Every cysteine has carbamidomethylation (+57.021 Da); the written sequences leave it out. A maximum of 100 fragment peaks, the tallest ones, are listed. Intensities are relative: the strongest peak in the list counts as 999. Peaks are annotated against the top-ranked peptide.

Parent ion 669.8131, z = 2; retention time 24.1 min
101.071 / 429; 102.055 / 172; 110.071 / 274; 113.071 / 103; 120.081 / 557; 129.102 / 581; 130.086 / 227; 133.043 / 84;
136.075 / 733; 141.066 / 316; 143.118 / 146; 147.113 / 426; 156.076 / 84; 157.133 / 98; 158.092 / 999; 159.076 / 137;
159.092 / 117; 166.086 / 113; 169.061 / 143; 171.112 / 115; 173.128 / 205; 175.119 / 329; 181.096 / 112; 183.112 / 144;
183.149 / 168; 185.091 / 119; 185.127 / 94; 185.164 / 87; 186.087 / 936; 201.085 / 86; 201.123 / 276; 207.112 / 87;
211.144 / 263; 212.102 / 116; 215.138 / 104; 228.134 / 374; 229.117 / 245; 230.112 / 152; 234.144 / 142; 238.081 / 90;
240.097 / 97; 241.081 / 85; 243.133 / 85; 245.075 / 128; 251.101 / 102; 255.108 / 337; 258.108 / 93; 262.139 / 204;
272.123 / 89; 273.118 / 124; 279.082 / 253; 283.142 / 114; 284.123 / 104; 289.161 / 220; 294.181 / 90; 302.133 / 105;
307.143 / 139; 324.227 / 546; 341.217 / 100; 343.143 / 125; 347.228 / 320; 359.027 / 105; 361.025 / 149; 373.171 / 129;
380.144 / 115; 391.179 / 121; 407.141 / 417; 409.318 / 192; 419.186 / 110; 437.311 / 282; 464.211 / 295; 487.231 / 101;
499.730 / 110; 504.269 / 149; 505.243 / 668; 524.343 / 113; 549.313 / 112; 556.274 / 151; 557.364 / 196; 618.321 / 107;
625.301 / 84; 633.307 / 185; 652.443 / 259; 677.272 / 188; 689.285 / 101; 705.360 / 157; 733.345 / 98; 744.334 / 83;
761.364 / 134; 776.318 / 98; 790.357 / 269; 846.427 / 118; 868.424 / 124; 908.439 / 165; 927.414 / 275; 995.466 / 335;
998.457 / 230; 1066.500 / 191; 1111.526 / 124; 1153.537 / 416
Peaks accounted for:
* 158.092 = a2+
* 186.087 = b2+
* 129.102 = y1-H2O+
* 120.081 = F immonium
* 101.071 = Q immonium
* 147.113 = y1+
* 1153.537 = y10+
* 255.108 = b3-H2O+
* 995.466 = y8+
* 130.086 = y1-NH3+
* 262.139 = y2+
* 1066.500 = y9+
* 633.307 = y5+
* 102.055 = E immonium
* 908.439 = y7+
* 230.112 = int ASA
* 504.269 = y4+
* 169.061 = b2-NH3+
* 761.364 = y6+
* 373.171 = y3-H2O+
* 273.118 = b3+
* 391.179 = y3+
* 212.102 = int ASA-H2O
* 689.285 = b7-NH3+
* 744.334 = y6-NH3+
Peptide matches:
1. NASASFQELEDK (confidence 0.99)
Modified residues: none
Molecular formula: C56H87N15O23
Theoretical neutral mass: 1337.6099 Da
Error: +1.3 ppm
Explained intensity: 36%
Bond coverage: 10 of 11
Protein: DnaJ homolog subfamily C member 2 (DNAJC2, Q99543)
Residues: 45-56
Neutral mass: 1337.612 Da

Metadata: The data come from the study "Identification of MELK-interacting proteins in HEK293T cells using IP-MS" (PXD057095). The biological source of the sample is Homo sapiens. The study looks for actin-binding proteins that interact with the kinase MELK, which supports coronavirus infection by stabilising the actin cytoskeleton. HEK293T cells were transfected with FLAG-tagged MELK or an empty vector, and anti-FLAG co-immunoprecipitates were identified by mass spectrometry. Recorded for this sample: strain: HEK293T; material: cell lysate; extract: anti-FLAG immunoprecipitate, 3×FLAG peptide eluate; time: 48 h after transfection. Digestion: trypsin. Mass spectrometer: Q Exactive HF. Fragmentation method: HCD.